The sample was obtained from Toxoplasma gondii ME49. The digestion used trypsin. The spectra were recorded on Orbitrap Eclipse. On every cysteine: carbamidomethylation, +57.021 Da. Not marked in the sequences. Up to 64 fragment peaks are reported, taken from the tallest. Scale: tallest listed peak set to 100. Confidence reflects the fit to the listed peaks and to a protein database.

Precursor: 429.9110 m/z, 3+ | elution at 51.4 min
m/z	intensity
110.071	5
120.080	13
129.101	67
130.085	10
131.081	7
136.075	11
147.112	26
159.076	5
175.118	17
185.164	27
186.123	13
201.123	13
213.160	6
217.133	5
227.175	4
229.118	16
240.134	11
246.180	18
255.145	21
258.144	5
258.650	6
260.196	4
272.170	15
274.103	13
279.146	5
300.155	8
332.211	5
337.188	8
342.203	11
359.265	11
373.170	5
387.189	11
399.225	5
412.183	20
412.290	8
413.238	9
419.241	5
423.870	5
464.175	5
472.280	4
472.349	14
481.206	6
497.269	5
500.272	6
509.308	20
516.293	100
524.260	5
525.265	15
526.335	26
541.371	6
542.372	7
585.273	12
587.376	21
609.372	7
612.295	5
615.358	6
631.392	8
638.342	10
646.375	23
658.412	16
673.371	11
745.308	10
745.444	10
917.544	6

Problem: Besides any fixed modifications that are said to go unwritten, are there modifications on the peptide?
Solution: None to report.

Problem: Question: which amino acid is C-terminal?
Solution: It is lysine (K).

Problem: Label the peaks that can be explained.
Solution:
ion	m/z
y1 +K	147.112
y2 +V	246.180
y3 +L	359.265
y4 +L	472.349
y5 +D	587.376
y6 +A	658.412
y7 +S	745.444
b2 +EK	258.144
y1-H2O	129.101
y1-NH3	130.085
b2-H2O	240.134
b4-H2O	412.183
b5-H2O	525.265
b6-H2O	612.295
int SAD	274.103
int ADL	300.155
int DLL	342.203
int GDLS	373.170
int DLSA	387.189
int ADLL	413.238

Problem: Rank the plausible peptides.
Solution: EKGDLSADLLVK - 99%

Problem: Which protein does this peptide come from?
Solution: Uncharacterized protein (TGME49_230340, S8GB40), residues 425 to 436.

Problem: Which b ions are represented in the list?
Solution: b2.

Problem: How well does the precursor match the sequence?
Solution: Theory gives m/z 429.9100; the error is then +2.3 ppm.